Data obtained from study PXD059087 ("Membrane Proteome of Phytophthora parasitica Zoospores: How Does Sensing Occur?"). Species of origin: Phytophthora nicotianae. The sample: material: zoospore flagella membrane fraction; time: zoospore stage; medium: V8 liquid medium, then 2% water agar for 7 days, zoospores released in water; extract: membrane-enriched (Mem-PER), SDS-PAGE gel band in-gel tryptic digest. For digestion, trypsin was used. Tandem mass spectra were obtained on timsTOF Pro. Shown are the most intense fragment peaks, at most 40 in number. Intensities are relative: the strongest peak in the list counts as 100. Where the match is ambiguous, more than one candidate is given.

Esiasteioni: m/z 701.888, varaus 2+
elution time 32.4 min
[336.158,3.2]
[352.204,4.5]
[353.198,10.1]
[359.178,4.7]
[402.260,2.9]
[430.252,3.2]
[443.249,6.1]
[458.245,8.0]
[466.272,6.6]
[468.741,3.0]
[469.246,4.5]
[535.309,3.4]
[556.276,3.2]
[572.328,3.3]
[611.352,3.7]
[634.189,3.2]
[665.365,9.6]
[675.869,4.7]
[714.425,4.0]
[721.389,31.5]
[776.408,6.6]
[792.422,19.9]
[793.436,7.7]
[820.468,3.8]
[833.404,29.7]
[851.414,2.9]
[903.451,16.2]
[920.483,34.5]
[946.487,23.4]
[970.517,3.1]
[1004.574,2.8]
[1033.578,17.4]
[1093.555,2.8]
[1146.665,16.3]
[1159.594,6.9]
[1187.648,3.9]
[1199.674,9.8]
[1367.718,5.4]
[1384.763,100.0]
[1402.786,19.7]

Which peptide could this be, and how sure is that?
QQLLQAWTSSLK (99%)

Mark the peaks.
{"y5": 535.31, "y6": 721.39, "y7": 792.42, "y8": 920.48, "y9": 1033.58, "y10": 1146.67, "b5": 611.35, "y8-NH3": 903.45, "b3-H2O": 352.20, "b4-NH3": 466.27, "b6-NH3": 665.37}

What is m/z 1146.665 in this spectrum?
m/z 1146.665 is labelled y10, which refers to the last 10 residues (LLQAWTSSLK), charge 1+.

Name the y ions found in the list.
y5, y6, y7, y8, y9 and y10.

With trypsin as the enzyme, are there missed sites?
It has none.